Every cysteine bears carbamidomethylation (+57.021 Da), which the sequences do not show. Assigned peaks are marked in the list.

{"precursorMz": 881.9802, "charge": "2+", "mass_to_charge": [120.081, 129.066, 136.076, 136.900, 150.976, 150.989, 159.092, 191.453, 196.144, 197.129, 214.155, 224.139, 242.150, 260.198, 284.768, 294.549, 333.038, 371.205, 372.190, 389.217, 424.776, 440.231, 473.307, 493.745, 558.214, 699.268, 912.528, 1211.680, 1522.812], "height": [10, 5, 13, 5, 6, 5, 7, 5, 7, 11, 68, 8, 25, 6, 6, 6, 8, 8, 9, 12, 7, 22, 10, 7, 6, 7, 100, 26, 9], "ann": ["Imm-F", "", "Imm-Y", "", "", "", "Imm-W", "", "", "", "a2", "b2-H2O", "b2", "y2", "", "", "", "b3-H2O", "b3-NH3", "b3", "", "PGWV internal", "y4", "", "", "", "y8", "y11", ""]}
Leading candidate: QIFYGLEPGWVVNLK 90%
Theoretical neutral mass: 1761.9454 Da
Mass error: +0.3 ppm
Matched intensity: 76%
Bond coverage: 6 of 14
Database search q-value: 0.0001
From protein: Large ribosomal subunit protein uL15m (LOC113493479, A0A7E5VG64)
Residues: 262-276
Observed mass: 1761.946 Da
Order not fixed by the main ion series: Q1-I2, G5-E7, P8-V11, V12-N13, L14-K15

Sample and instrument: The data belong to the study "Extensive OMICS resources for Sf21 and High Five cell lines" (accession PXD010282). Species listed for the study: Spodoptera frugiperda and Trichoplusia ni. Sample conditions: strain: High Five; material: cells; extract: tryptic peptides, high pH reversed-phase prefractionated; method: MaxQuant Andromeda peak list, HCD FTMS. The protease used was trypsin. Fragment peaks have been charge-reduced to 1+ wherever their charge could be determined.